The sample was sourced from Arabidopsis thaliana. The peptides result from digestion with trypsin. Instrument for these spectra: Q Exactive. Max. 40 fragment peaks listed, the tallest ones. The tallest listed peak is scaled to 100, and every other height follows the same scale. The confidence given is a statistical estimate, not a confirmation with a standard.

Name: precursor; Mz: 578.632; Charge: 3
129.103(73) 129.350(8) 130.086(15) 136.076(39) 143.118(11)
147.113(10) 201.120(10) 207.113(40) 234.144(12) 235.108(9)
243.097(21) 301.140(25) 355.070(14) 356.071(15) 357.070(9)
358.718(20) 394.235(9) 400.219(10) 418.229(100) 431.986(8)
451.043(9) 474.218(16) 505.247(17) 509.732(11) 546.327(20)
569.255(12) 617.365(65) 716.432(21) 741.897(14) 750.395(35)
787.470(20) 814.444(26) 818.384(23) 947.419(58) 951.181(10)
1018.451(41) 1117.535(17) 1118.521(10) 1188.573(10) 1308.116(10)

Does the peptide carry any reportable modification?
Modifications to report: none.

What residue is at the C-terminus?
It is lysine (K).

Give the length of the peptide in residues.
The peptide has 16 residues.

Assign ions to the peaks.
147.113 -> y1 +K; 234.144 -> y2 +S; 418.229 -> y4 +PS; 546.327 -> y5 +K; 617.365 -> y6 +A; 716.432 -> y7 +V; 358.718 -> y7^2; 787.470 -> y8 +A; 394.235 -> y8^2; 750.395 -> y14^2; 235.108 -> b2 +AY; 505.247 -> b4 +NR; 818.384 -> b7 +PSE; 947.419 -> b8 +E; 474.218 -> b8^2; 1018.451 -> b9 +A; 509.732 -> b9^2; 1117.535 -> b10 +V; 1188.573 -> b11 +A; 129.103 -> y1-H2O; 130.086 -> y1-NH3; 400.219 -> y4-H2O; 207.113 -> a2; 136.076 -> Y immonium

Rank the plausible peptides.
AYNRPSEEAVAKPSSK
Match probability: 0.99
Other possibilities: nothing close

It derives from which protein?
Protein RETICULATA-RELATED 1, chloroplastic (AN1_LOCUS23219, A0A654G4D5), residues 462 to 477; the same sequence is also encoded elsewhere (other genes: 4).